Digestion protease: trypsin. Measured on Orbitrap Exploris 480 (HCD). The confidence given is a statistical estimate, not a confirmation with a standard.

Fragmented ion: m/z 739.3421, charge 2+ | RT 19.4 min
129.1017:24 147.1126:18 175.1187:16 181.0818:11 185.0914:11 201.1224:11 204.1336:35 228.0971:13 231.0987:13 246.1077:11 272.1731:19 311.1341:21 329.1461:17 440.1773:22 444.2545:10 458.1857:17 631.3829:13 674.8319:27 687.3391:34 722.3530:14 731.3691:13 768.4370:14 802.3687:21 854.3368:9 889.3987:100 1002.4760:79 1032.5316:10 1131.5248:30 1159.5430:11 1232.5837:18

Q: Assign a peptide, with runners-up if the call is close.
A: SGTTEISDNETAPR (confident)

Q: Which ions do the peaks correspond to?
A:
- y1, 175.1187
- y2, 272.1731
- y4, 444.2545
- y6, 687.3391
- y7, 802.3687
- y8, 889.3987
- y9, 1002.4760
- y10, 1131.5248
- y11, 1232.5837
- b3, 246.1077
- b3-18, 228.0971
- b4-18, 329.1461
- b5-18, 458.1857
- int. IS, 201.1224
- int. TE, 231.0987

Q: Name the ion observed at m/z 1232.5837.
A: That's y11 at m/z 1232.5837, in other words the last 11 residues (TEISDNETAPR), charge 1+.